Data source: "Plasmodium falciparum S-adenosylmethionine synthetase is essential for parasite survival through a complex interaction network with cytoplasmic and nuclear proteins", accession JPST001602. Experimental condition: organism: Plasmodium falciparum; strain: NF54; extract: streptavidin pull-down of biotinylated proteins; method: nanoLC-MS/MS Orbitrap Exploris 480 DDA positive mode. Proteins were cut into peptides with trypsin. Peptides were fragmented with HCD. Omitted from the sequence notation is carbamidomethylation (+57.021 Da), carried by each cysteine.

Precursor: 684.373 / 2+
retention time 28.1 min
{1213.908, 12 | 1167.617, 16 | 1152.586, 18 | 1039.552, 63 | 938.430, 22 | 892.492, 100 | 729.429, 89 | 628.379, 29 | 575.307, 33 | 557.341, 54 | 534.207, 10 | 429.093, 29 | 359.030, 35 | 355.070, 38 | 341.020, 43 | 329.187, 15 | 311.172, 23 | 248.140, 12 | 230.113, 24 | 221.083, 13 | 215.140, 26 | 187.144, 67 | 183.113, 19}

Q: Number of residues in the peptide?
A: Residues: 12.

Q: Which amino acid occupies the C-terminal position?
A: The residue is arginine (R).

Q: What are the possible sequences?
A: VTQFYTAPTALR 0.99

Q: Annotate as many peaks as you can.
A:
557.341 → y5
628.379 → y6
729.429 → y7
892.492 → y8
1039.552 → y9
1167.617 → y10
329.187 → b3
575.307 → y10-H2O(2+)
183.113 → b2-H2O
311.172 → b3-H2O
230.113 → int TQ

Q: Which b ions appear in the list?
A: b3.

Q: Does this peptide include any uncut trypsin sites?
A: It has none.

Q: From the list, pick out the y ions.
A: y5, y6, y7, y8, y9 and y10.